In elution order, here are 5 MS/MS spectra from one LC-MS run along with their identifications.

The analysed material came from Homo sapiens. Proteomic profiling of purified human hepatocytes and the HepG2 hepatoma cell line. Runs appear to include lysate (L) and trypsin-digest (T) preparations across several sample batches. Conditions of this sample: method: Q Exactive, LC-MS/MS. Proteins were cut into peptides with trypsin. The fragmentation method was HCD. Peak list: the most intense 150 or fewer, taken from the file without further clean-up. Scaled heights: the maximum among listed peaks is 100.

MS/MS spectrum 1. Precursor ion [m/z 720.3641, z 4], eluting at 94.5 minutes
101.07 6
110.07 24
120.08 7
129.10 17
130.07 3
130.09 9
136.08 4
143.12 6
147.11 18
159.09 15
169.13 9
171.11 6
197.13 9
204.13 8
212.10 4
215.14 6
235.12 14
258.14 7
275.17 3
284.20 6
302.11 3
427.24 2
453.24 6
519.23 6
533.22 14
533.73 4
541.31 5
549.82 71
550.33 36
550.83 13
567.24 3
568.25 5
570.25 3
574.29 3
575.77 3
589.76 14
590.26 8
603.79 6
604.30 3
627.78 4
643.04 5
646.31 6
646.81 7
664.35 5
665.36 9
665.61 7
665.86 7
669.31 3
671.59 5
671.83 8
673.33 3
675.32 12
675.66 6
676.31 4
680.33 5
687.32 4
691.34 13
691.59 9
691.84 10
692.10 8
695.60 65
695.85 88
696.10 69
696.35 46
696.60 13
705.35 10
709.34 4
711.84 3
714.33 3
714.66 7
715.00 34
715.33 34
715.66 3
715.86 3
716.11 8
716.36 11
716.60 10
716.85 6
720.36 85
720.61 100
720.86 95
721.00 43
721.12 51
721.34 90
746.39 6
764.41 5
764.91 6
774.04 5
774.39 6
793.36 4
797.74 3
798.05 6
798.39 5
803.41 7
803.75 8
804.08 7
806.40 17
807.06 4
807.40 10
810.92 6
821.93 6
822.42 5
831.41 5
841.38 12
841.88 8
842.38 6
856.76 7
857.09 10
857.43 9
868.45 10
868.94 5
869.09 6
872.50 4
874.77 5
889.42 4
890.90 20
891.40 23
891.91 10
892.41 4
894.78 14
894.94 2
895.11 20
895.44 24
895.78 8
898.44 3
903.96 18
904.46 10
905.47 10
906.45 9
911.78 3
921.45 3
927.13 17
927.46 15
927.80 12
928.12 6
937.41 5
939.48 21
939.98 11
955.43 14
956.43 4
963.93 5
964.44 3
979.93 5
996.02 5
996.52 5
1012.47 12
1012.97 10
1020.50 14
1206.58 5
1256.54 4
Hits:
  VPNC(+57.02)SGTRNLHDNLSDLRAQVAANQK - 0.90
Peak labels: 101.07 (immonium Q); 110.07 (immonium H); 129.10 (y1-H2O+); 130.09 (y1-NH3+); 147.11 (y1+); 169.13 (a2+); 197.13 (b2+); 258.14 (y2-NH3+); 275.17 (y2+); 541.31 (y10-NH3++); 549.82 (y10++); 550.33 (y10++ isotope); 550.83 (y10++ 2nd isotope); 676.31 (b12++); 695.60 (y25++++); 695.85 (y25++++ isotope); 696.10 (y25++++ 2nd isotope); 696.35 (y25++++ 3rd isotope); 715.86 (p-H2O++++); 716.11 (p-NH3++++); 716.36 (p-NH3++++ isotope); 720.36 (p++++); 720.61 (p++++ isotope); 720.86 (p++++ 2nd isotope); 721.12 (p++++ 3rd isotope); 764.41 (y14++); 764.91 (y14++ isotope); 803.41 (y22+++); 803.75 (y22+++ isotope); 804.08 (y22+++ 2nd isotope); 807.06 (b22+++); 821.93 (y15++); 856.76 (y23+++); 857.09 (y23+++ isotope); 857.43 (y23+++ 2nd isotope); 890.90 (b16++); 891.40 (b16++ isotope); 891.91 (b16++ 2nd isotope); 892.41 (b16++ 3rd isotope); 894.78 (y24+++); 895.11 (y24+++ isotope); 895.44 (y24+++ 2nd isotope); 895.78 (y24+++ 3rd isotope); 927.13 (y25+++); 927.46 (y25+++ isotope); 927.80 (y25+++ 2nd isotope); 928.12 (y25+++ 3rd isotope)

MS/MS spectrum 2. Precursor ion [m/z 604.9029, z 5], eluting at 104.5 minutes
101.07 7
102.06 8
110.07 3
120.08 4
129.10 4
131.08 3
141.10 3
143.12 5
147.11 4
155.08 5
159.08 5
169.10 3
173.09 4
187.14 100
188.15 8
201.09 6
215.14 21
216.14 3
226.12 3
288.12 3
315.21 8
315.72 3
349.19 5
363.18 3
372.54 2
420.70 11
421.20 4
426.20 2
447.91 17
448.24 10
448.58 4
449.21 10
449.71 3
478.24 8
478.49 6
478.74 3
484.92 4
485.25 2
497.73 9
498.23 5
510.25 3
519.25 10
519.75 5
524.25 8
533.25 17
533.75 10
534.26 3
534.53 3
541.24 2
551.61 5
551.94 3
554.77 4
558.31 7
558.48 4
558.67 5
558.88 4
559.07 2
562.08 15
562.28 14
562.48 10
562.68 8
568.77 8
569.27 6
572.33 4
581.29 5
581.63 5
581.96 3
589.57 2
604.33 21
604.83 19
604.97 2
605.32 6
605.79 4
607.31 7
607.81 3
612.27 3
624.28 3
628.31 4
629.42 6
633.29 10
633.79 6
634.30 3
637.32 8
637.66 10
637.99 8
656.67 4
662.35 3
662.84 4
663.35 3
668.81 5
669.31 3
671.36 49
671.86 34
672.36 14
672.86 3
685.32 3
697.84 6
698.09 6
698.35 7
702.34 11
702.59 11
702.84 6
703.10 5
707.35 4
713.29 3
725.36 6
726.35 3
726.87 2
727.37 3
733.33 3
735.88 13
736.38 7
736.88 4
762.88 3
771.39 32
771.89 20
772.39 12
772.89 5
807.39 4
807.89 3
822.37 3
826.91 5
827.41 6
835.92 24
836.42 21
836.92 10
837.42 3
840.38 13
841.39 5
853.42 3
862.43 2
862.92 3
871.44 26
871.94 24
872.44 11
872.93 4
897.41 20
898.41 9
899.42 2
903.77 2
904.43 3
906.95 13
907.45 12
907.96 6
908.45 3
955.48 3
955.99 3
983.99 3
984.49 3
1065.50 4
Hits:
  TLPN(+0.98)GRDALDGPAAEAEPEHSFDGLRRK - 0.98
Peak labels: 102.06 (immonium E); 110.07 (immonium H); 120.08 (immonium F); 129.10 (y1-H2O+); 141.10 (PA-CO internal); 147.11 (y1+); 155.08 (GP internal); 169.10 (PA internal); 173.09 (AE-CO internal); 187.14 (a2+); 188.15 (a2+ isotope); 201.09 (AE internal); 215.14 (b2+); 216.14 (b2+ isotope); 226.12 (GPA internal); 315.21 (y5++); 315.72 (y5++ isotope); 372.54 (y9+++); 447.91 (y11+++); 448.24 (y11+++ isotope); 448.58 (y11+++ 2nd isotope); 519.25 (b10-NH3++); 519.75 (b10-NH3++ isotope); 541.24 (PN(+0.98)GRD internal); 558.31 (y9++); 562.08 (y26^5); 562.28 (y26^5 isotope); 562.48 (y26^5 2nd isotope); 562.68 (y26^5 3rd isotope); 581.29 (y15+++); 581.63 (y15+++ isotope); 581.96 (y15+++ 2nd isotope); 612.27 (PN(+0.98)GRDA internal); 629.42 (y5+); 637.32 (y17+++); 637.66 (y17+++ isotope); 637.99 (y17+++ 2nd isotope); 662.35 (y11-H2O++); 662.84 (y11-NH3++); 663.35 (y11-NH3++ isotope); 671.36 (y11++); 671.86 (y11++ isotope); 672.36 (y11++ 2nd isotope); 672.86 (y11++ 3rd isotope); 713.29 (PEHSFD internal); 726.87 (y12-H2O++); 727.37 (y12-NH3++); 735.88 (y12++); 736.38 (y12++ isotope); 736.88 (y12++ 2nd isotope); 762.88 (y13-NH3++); 771.39 (y13++); 771.89 (y13++ isotope); 772.39 (y13++ 2nd isotope); 772.89 (y13++ 3rd isotope); 826.91 (y14-H2O++); 827.41 (y14-H2O++ isotope); 835.92 (y14++); 836.42 (y14++ isotope); 836.92 (y14++ 2nd isotope); 837.42 (y14++ 3rd isotope); 862.43 (y15-H2O++); 862.92 (y15-NH3++); 871.44 (y15++); 871.94 (y15++ isotope); 872.44 (y15++ 2nd isotope); 872.93 (y15++ 3rd isotope); 903.77 (y25+++); 906.95 (y16++); 907.45 (y16++ isotope); 907.96 (y16++ 2nd isotope); 908.45 (y16++ 3rd isotope); 955.48 (y17++); 983.99 (y18++); 984.49 (y18++ isotope); 1065.50 (b21++)

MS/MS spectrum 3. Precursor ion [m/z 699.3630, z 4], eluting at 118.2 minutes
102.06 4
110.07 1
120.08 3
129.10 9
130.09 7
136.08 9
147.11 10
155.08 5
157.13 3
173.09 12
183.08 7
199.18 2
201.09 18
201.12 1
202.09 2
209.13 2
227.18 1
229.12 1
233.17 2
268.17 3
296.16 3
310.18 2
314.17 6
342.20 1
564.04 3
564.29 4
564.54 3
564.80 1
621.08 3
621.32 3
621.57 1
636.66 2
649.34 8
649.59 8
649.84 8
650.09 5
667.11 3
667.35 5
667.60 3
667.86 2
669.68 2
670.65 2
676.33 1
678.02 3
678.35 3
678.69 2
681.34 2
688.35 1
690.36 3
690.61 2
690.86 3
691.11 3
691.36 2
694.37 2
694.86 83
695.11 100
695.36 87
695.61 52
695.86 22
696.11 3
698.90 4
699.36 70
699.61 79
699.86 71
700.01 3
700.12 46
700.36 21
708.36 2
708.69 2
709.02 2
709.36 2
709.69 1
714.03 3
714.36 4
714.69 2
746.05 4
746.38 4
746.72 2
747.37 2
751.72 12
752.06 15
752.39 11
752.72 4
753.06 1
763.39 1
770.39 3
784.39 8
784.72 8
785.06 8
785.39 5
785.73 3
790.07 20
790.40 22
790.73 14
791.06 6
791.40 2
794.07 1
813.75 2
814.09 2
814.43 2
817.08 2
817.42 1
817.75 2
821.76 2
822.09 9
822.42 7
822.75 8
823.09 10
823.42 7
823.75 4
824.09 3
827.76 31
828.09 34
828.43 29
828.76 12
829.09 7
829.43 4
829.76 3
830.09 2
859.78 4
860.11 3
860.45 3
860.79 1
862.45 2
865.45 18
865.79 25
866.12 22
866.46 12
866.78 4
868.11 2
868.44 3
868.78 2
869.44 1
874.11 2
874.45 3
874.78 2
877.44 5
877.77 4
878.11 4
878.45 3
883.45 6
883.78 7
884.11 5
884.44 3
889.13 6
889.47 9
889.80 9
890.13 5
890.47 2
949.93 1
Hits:
  EAILDIITSRSNRQRQEVC(+57.02)QSYK - 0.90
Peak labels: 102.06 (a1+); 129.10 (y1-H2O+); 130.09 (y1-NH3+); 136.08 (immonium Y); 147.11 (y1+); 173.09 (a2+); 183.08 (b2-H2O+); 199.18 (IL-CO internal); 201.09 (b2+); 201.12 (LD-CO internal); 202.09 (b2+ isotope); 227.18 (IL internal); 229.12 (LD internal); 296.16 (b3-H2O+); 310.18 (y2+); 314.17 (b3+); 342.20 (ILD internal); 621.08 (y20++++); 621.32 (y20++++ isotope); 621.57 (y20++++ 2nd isotope); 649.34 (y21++++); 649.59 (y21++++ isotope); 649.84 (y21++++ 2nd isotope); 650.09 (y21++++ 3rd isotope); 676.33 (y16+++); 694.86 (p-H2O++++); 695.11 (p-NH3++++); 695.36 (p-NH3++++ isotope); 695.61 (p-NH3++++ 2nd isotope); 695.86 (p-NH3++++ 3rd isotope); 699.36 (p++++); 699.61 (p++++ isotope); 699.86 (p++++ 2nd isotope); 700.12 (p++++ 3rd isotope); 714.03 (y17+++); 714.36 (y17+++ isotope); 751.72 (y18+++); 752.06 (y18+++ isotope); 752.39 (y18+++ 2nd isotope); 752.72 (y18+++ 3rd isotope); 790.07 (y19+++); 790.40 (y19+++ isotope); 790.73 (y19+++ 2nd isotope); 791.06 (y19+++ 3rd isotope); 827.76 (y20+++); 828.09 (y20+++ isotope); 828.43 (y20+++ 2nd isotope); 828.76 (y20+++ 3rd isotope); 865.45 (y21+++); 865.79 (y21+++ isotope); 866.12 (y21+++ 2nd isotope); 866.46 (y21+++ 3rd isotope); 883.45 (b22+++); 883.78 (b22+++ isotope); 884.11 (b22+++ 2nd isotope); 884.44 (b22+++ 3rd isotope); 889.13 (y22+++); 889.47 (y22+++ isotope); 889.80 (y22+++ 2nd isotope); 890.13 (y22+++ 3rd isotope)

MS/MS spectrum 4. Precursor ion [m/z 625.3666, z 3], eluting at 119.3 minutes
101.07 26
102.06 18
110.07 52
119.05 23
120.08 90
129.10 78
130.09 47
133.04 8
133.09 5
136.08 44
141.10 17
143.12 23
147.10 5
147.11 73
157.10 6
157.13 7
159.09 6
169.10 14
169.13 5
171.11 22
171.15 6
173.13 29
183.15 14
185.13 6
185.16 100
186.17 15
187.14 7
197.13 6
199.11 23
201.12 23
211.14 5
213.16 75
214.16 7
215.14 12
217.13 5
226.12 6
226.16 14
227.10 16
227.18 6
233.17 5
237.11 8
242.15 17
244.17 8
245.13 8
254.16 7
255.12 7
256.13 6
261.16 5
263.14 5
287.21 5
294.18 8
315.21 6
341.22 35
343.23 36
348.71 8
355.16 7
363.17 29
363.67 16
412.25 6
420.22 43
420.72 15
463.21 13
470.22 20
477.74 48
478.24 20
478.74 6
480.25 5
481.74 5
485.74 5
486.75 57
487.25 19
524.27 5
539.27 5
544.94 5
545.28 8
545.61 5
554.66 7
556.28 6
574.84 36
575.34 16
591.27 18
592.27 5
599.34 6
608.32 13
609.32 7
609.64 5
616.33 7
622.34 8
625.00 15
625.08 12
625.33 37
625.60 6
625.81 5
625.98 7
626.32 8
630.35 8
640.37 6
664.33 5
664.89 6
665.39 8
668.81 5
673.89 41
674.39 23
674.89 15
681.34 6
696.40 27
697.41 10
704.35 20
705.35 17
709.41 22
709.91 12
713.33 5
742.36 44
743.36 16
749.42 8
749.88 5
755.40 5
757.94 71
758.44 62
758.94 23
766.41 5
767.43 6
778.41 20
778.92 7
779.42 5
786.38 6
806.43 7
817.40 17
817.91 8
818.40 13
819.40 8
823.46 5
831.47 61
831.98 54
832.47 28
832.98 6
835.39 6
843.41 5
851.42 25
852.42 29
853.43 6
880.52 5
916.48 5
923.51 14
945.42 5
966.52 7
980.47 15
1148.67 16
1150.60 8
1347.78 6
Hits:
  VIFPAPTPKNIPQGAPVK - 0.99
Peak labels: 101.07 (immonium Q); 120.08 (immonium F); 129.10 (y1-H2O+); 130.09 (y1-NH3+); 147.11 (y1+); 185.16 (a2+); 186.17 (a2+ isotope); 213.16 (b2+); 214.16 (b2+ isotope); 226.12 (GAP internal); 343.23 (y3+); 348.71 (y7++); 574.84 (y11++); 575.34 (y11++ isotope); 599.34 (y6+); 664.89 (y13-H2O++); 665.39 (y13-H2O++ isotope); 673.89 (y13++); 674.39 (y13++ isotope); 674.89 (y13++ 2nd isotope); 696.40 (y7+); 709.41 (y14++); 709.91 (y14++ isotope); 749.42 (y15-NH3++); 757.94 (y15++); 758.44 (y15++ isotope); 758.94 (y15++ 2nd isotope); 823.46 (b8+); 831.47 (y16++); 831.98 (y16++ isotope); 832.47 (y16++ 2nd isotope); 832.98 (y16++ 3rd isotope); 1148.67 (y11+)

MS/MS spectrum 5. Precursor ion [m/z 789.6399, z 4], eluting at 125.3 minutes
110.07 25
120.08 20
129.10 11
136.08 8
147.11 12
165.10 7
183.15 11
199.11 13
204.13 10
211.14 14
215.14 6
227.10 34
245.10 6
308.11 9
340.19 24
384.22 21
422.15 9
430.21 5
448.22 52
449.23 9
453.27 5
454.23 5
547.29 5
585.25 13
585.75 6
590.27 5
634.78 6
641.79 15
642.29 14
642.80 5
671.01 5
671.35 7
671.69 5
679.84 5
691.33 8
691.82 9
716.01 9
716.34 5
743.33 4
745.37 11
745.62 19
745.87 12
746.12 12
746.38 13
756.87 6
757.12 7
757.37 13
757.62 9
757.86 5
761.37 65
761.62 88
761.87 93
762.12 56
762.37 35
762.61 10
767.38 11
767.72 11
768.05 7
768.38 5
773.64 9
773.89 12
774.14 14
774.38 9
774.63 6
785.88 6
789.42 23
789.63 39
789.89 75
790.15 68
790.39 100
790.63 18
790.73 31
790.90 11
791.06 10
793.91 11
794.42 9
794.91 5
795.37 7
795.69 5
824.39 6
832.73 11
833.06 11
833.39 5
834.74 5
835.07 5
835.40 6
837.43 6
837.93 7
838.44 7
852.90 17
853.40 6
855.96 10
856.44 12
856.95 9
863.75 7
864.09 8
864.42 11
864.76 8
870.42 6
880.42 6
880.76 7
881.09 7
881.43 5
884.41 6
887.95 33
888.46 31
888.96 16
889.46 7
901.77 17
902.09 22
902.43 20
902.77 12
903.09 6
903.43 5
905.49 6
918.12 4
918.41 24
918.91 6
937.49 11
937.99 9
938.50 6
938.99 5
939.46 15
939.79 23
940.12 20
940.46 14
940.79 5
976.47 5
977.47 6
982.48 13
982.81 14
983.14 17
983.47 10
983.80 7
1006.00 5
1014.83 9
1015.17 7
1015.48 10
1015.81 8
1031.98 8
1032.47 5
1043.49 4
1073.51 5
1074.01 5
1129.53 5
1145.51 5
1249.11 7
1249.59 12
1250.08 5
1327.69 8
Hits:
  IPEINSSDMSAHVTSPSGRVTEAEIVPM(+15.99)GK - 0.99
Peak labels: 110.07 (immonium H); 129.10 (y1-H2O+); 147.11 (y1+); 183.15 (a2+); 204.13 (y2+); 211.14 (b2+); 340.19 (b3+); 384.22 (y4-CH4SO+); 430.21 (y4-H2O+); 448.22 (y4+); 449.23 (y4+ isotope); 453.27 (b4+); 454.23 (PEIN internal); 547.29 (y5+); 641.79 (b12++); 642.29 (b12++ isotope); 642.80 (b12++ 2nd isotope); 671.01 (y19+++); 671.35 (y19+++ isotope); 691.33 (b13++); 691.82 (b13++ isotope); 761.37 (y29++++); 761.62 (y29++++ isotope); 761.87 (y29++++ 2nd isotope); 762.12 (y29++++ 3rd isotope); 767.38 (y22+++); 767.72 (y22+++ isotope); 768.05 (y22+++ 2nd isotope); 773.64 (p-CH4SO++++); 773.89 (p-CH4SO++++ isotope); 774.14 (p-CH4SO++++ 2nd isotope); 793.91 (y15++); 794.42 (y15++ isotope); 794.91 (y15++ 2nd isotope); 832.73 (b24+++); 833.06 (b24+++ isotope); 833.39 (b24+++ 2nd isotope); 834.74 (y24+++); 835.07 (y24+++ isotope); 835.40 (y24+++ 2nd isotope); 837.43 (y16++); 837.93 (y16++ isotope); 855.96 (y17-CH4SO++); 863.75 (y25+++); 864.09 (y25+++ isotope); 864.42 (y25+++ 2nd isotope); 864.76 (y25+++ 3rd isotope); 870.42 (b25+++); 887.95 (y17++); 888.46 (y17++ isotope); 888.96 (y17++ 2nd isotope); 889.46 (y17++ 3rd isotope); 901.77 (y26+++); 902.09 (y26+++ isotope); 902.43 (y26+++ 2nd isotope); 902.77 (y26+++ 3rd isotope); 905.49 (y18-CH4SO++); 937.49 (y18++); 937.99 (y18++ isotope); 938.50 (y18++ 2nd isotope); 939.46 (y27+++); 939.79 (y27+++ isotope); 940.12 (y27+++ 2nd isotope); 940.46 (y27+++ 3rd isotope); 1014.83 (y29+++); 1015.17 (y29+++ isotope); 1145.51 (b11+)